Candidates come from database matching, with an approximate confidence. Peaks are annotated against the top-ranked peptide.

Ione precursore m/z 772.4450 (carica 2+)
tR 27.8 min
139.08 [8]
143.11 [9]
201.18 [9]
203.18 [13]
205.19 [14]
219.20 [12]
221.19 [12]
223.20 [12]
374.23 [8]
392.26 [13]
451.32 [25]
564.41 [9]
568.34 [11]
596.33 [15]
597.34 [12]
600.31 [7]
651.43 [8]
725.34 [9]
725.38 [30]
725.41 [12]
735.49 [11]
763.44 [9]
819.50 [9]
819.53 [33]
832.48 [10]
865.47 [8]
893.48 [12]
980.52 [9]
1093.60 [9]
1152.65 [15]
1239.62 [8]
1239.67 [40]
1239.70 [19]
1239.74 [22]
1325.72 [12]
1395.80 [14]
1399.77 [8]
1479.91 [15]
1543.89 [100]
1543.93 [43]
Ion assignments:
y1 451.32
y2 564.41
y3 651.43
y5 819.53
y8 1152.65
b3 596.33
b4 725.38
b6 893.48
b7 980.52
b8 1093.60
a3 568.34
a6 865.47
prec-H2O++ 763.44
Rank 1: [+304.2054]-SGFEPASLK[+304.2054], very high
Formula: C56[13C]14H114N16[15N]2O20
Theoretical neutral mass: 1542.8867 Da
Error: -7.3 ppm
Intensity explained: 30%
Cleavages seen: 6 of 8
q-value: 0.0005
Source protein: Myosin-9 (MYH9, A0ABI7YXZ1)
Residues: 39-47
Taxon: Felis catus
Order not fixed by the main ion series: G2-F3, P5-A6

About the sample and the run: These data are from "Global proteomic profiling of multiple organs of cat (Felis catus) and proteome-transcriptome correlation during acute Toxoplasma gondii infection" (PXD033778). The sample material stems from Felis catus. The sample: time: 7 days post-infection. Digestion was done with trypsin. Instrument used: TripleTOF 5600.